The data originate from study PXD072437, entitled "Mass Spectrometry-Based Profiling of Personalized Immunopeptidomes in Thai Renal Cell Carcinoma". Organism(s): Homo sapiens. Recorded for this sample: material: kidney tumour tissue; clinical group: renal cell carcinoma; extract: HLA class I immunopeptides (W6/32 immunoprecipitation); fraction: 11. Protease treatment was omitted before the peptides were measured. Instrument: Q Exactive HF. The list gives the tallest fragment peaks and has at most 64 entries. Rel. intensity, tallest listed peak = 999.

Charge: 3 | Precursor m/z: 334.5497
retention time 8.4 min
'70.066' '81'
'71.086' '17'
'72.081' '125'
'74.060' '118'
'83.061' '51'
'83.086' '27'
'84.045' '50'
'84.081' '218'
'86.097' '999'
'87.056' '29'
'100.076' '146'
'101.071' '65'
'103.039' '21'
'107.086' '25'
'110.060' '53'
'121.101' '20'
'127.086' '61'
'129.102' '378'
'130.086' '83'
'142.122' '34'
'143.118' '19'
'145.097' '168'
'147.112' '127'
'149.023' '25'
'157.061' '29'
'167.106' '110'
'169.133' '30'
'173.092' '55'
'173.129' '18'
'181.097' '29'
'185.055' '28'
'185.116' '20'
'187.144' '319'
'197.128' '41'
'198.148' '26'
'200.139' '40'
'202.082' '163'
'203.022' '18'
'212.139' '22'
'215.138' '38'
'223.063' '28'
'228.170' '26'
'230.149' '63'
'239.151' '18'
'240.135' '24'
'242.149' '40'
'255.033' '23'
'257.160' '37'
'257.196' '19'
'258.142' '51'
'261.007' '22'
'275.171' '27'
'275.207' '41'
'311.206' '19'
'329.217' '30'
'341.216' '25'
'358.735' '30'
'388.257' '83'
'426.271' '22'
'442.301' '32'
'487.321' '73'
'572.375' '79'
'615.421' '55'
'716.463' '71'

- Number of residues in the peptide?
  Length: 9 residues.

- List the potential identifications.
  ATITKVLQK
Reliability: 99%

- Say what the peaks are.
  * 72.081 = immonium V
* 74.060 = y1^2
* 84.045 = immonium Q-17
* 84.081 = immonium K-17
* 86.097 = immonium L/I
* 101.071 = immonium Q
* 129.102 = y1-18
* 130.086 = y1-17
* 145.097 = a2
* 147.112 = y1
* 173.092 = b2
* 187.144 = internal TI-28
* 197.128 = internal TI-18
* 212.139 = internal TK-18
* 215.138 = internal TI
* 228.170 = internal KV
* 230.149 = internal TK
* 242.149 = internal LQ
* 257.160 = y2-18
* 258.142 = y2-17
* 275.171 = y2
* 311.206 = internal TKV-18
* 329.217 = internal TKV
* 341.216 = internal VLQ
* 358.735 = y6^2
* 388.257 = y3
* 442.301 = internal ITKV
* 487.321 = y4
* 615.421 = y5
* 716.463 = y6